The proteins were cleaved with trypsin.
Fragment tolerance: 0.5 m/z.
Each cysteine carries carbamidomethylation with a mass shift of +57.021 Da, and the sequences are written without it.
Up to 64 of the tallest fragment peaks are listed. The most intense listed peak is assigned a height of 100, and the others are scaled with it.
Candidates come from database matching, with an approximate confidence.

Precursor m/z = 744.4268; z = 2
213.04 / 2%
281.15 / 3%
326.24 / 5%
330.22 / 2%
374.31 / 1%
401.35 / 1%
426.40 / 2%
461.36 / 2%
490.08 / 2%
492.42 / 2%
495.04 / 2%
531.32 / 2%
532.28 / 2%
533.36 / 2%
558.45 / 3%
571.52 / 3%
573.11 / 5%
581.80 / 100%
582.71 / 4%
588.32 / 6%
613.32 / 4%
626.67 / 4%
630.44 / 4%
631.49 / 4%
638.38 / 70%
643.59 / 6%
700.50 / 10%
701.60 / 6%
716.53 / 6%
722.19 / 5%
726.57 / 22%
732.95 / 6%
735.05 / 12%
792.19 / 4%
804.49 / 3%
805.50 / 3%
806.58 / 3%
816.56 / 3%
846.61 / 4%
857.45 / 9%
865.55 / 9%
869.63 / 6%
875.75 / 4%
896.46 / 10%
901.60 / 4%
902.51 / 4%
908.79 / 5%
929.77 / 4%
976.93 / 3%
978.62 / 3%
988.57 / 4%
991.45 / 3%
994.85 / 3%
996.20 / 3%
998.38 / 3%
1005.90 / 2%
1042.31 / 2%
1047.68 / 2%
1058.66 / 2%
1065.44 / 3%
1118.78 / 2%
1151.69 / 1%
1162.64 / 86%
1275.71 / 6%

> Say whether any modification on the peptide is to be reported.
None.

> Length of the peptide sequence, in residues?
13 residues in total.

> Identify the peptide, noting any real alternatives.
  LVIPSIQFESNLK, 99%

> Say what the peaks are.
- b3, 326.24
- y3, 374.31
- y4, 461.36
- b5-H2O, 492.42
- y10++, 581.80
- y11++, 638.38
- prec-H2O++, 735.05
- y7, 865.55
- y8, 978.62
- y9-H2O, 1047.68
- y9, 1065.44
- y10, 1162.64
- y11, 1275.71